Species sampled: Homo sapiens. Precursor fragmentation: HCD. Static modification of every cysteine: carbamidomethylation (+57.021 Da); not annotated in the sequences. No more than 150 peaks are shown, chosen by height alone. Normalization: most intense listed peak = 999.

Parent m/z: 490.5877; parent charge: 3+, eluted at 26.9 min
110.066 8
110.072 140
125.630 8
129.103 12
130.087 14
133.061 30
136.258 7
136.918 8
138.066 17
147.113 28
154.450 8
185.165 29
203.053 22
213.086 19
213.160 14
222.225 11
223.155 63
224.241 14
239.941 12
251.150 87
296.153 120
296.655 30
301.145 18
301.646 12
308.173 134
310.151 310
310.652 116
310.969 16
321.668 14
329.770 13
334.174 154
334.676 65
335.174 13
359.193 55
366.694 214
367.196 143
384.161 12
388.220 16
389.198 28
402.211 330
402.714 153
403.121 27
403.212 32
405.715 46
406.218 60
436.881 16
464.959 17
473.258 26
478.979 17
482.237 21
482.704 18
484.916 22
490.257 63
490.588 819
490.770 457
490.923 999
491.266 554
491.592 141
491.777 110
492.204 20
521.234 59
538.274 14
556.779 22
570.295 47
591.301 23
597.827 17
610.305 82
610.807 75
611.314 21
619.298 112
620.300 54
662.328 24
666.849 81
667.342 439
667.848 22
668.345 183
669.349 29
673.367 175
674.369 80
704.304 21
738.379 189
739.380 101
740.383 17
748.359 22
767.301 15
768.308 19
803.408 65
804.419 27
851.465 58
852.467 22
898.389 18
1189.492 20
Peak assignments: 147.113 y1 +K, 359.193 y3 +PD, 570.295 y5 +PN, 667.342 y6 +P, 334.174 y6++, 738.379 y7 +A, 851.465 y8 +L, 538.274 y10++ +SH, 610.305 y12++ +GS, 666.849 y13++ +I, 251.150 b2 +HI, 308.173 b3 +G, 482.237 b5 +SS, 619.298 b6 +H, 310.151 b6++, 366.694 b7++ +L, 803.408 b8 +A, 402.211 b8++, 662.328 b13++, 129.103 y1-H2O, 130.087 y1-NH3, 301.145 b6-H2O++, 223.155 a2, 591.301 a6, 484.916 prec-NH3+++, 490.588 prec+++, 213.086 internal-PD, 521.234 internal-PPNPD, 110.072 immonium H, 301.646 b6-H2O++ isotope, 310.652 b6++ isotope, 334.676 y6++ isotope, 367.196 b7++ isotope, 402.714 b8++ isotope, 403.212 b8++ 2nd isotope, 490.923 prec+++ isotope, 610.807 y12++ isotope, 611.314 y12++ 2nd isotope, 620.300 b6 isotope, 668.345 y6 isotope, 669.349 y6 2nd isotope, 739.380 y7 isotope, 740.383 y7 2nd isotope, 852.467 y8 isotope
First choice: HIGSSHLAPPNPDK
Confidence in the match: almost certain, 99%
Calculated mass: 1468.7423 Da
Precursor error: -0.7 ppm
Intensity explained: 69%
Cleavages seen: 11 of 13
Source protein: Calcipressin-1 (RCAN1, P53805)
Protein positions: 145-158
Protein's organism: Homo sapiens
Observed mass: 1468.741 Da